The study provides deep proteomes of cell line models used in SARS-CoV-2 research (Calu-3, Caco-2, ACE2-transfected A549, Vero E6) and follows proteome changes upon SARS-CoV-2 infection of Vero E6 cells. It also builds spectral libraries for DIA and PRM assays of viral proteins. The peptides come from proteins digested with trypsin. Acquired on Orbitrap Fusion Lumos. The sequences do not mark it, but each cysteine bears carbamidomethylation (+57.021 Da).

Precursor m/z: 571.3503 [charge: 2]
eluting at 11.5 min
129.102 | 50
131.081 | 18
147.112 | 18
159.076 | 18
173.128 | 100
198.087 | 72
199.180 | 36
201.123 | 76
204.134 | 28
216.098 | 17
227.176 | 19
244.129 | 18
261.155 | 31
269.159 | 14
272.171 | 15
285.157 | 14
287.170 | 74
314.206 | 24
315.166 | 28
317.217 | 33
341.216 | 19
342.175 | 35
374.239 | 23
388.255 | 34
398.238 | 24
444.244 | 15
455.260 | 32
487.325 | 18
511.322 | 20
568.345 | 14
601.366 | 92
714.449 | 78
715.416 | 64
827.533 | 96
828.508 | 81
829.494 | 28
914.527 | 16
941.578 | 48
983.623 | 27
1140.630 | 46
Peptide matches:
1. ASGVLINVALGK (prob. 99%)
Mods: none
Molecular formula: C51H92N14O15
Calculated monoisotopic mass: 1140.6867 Da
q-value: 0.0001
Assigned peaks: 147.112 [y_1], 204.134 [y_2], 317.217 [y_3], 388.255 [y_4], 487.325 [y_5], 601.366 [y_6], 714.449 [y_7], 827.533 [y_8], 983.623 [y_10], 159.076 [b_2], 216.098 [b_3], 315.166 [b_4], 129.102 [y_1-H2O], 198.087 [b_3-H2O], 131.081 [a_2], 287.170 [a_4], 244.129 [int SGV], 285.157 [int NVA], 341.216 [int LIN], 398.238 [int INVA]